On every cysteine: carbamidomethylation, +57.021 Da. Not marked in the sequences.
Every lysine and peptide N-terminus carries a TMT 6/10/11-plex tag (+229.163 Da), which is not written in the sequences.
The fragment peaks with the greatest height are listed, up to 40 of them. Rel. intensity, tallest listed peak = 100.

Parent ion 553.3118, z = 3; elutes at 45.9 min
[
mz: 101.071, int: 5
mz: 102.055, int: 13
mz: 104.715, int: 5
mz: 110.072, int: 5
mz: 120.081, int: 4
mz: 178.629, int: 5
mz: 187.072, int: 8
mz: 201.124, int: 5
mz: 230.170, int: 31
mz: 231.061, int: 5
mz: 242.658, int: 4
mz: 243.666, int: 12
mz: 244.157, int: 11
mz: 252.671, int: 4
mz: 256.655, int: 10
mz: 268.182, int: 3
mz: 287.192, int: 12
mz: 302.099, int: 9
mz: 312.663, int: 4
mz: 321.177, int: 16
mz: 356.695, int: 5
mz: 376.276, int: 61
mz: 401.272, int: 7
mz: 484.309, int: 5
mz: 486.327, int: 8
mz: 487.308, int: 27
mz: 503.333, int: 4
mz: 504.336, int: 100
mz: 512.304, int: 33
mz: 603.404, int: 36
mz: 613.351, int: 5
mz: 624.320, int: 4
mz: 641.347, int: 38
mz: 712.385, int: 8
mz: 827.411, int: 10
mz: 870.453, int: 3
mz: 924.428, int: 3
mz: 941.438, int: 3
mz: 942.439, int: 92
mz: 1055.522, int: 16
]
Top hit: GPQEADDLVQK (confidence 0.99)
Modifications: only the fixed ones; Formula: C66[13C]8H122N16[15N]2O24; Precursor error: +2.8 ppm; Bond coverage: 9 of 10; Source protein: Glucose-6-phosphate 1-dehydrogenase (G6PD, A0A669CCU8); Position in protein: 533-543; Precursor neutral mass: 1656.914 Da; Residues whose order the peaks leave open: P2-Q3
Matched peaks:
ion	m/z
imm(Q)	101.071
imm(E)	102.055
internal AD	187.072
cleaved tag	230.170
internal DD	231.061
y2-NH3++	244.157
y2++	252.671
b1	287.192
internal ADD	302.099
y1	376.276
a3	484.309
y2-H2O	486.327
y2-NH3	487.308
y2	504.336
b3	512.304
y3	603.404
a4	613.351
b4-NH3	624.320
b4	641.347
b5	712.385
b6	827.411
b7-H2O	924.428
b7	942.439
b8	1055.522

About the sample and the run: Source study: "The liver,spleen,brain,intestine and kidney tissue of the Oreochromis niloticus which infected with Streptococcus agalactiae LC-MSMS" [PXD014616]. Derived from Oreochromis niloticus niloticus. Sample details: fraction: 5. Cleavage enzyme: trypsin. Run on Q Exactive, fragmented with HCD.